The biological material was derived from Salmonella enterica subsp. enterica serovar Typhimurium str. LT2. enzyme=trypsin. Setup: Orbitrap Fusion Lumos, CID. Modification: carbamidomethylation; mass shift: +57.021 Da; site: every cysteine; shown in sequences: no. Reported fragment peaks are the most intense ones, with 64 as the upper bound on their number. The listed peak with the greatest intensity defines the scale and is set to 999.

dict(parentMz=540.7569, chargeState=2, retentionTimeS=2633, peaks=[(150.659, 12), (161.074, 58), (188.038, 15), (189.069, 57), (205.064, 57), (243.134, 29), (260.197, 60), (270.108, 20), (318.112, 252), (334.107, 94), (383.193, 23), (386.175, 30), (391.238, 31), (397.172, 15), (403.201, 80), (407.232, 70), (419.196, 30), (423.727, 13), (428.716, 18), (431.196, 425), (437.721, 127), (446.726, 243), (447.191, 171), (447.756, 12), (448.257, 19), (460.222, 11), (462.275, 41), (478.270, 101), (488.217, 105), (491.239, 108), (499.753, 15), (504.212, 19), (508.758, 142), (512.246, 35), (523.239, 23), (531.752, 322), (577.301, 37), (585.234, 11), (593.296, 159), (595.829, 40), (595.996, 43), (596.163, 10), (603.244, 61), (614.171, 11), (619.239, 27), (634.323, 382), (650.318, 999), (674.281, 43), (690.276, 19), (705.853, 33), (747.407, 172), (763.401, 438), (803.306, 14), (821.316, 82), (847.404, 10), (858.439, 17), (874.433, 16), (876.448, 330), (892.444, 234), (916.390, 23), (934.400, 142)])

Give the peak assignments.
260.197 is y2 | 407.232 is y3 | 478.270 is y4 | 593.296 is y5 | 650.318 is y6 | 763.401 is y7 | 892.444 is y8 | 446.726 is y8(2+) | 512.246 is y9(2+) | 189.069 is b2 | 318.112 is b3 | 431.196 is b4 | 488.217 is b5 | 603.244 is b6 | 674.281 is b7 | 821.316 is b8 | 934.400 is b9 | 874.433 is y8-H2O | 437.721 is y8-H2O(2+) | 585.234 is b6-H2O | 803.306 is b8-H2O | 916.390 is b9-H2O | 161.074 is a2 | 403.201 is a4 | 460.222 is a5 | 508.758 is precursor-CH4SO(2+) | 531.752 is precursor-H2O(2+) | 243.134 is internal EL | 334.107 is internal DAM[+15.9949] | 447.191 is internal DAM[+15.9949]L

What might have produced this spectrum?
GMELGDAM[+15.9949]LK
Conf.: 0.95

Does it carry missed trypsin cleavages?
None were missed.

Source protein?
Bacterial microcompartment shell protein PduT (pduT, Q9XDM8, Salmonella typhimurium), residues 16 to 25; number of other genes with the same peptide: 10.